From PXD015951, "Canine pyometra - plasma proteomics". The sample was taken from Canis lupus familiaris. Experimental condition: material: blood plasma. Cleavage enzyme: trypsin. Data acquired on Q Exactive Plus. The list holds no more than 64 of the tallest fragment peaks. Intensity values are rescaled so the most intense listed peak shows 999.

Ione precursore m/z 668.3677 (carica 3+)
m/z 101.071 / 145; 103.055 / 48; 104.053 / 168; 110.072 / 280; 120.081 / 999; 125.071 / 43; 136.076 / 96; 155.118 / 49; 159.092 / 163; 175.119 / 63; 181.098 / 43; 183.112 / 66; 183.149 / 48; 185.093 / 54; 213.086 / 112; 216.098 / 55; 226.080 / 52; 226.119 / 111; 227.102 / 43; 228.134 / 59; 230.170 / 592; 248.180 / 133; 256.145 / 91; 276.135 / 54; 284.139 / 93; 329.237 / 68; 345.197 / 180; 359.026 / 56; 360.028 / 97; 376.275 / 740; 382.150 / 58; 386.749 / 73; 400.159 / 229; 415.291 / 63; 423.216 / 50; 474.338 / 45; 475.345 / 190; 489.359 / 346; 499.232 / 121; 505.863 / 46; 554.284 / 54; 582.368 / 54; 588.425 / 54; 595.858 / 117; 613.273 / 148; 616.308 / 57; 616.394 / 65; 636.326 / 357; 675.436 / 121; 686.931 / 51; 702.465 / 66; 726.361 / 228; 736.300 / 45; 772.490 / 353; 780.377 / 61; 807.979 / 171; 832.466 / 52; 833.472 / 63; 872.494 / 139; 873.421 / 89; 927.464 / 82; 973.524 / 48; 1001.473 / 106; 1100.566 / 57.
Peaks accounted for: 376.275 = y1 +K[+229.1629]; 489.359 = y2 +L; 675.436 = y3 +W; 772.490 = y4 +P; 386.749 = y4++; 400.159 = b3 +DFH; 499.232 = b4 +V; 613.273 = b5 +N; 726.361 = b6 +L; 873.421 = b7 +F; 1001.473 = b8 +Q; 1100.566 = b9 +V; 616.308 = b10++ +M; 382.150 = b3-H2O; 228.134 = int. NL; 256.145 = int. PW-CO; 276.135 = int. FQ; 284.139 = int. PW; 101.071 = Imm-Q; 104.053 = Imm-M; 110.072 = Imm-H; 120.081 = Imm-F; 159.092 = Imm-W; 230.170 = intact tag
Best match: DFHVNLFQVMPWLK[+229.1629]
Confidence in the match: confident
Calculated mass: 2002.0702 Da | Error: +5.5 ppm | Intensity explained: 62% | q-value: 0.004 | Protein's organism: Canis lupus | Precursor neutral mass: 2002.081 Da | Residues the ladder does not order: D1-H3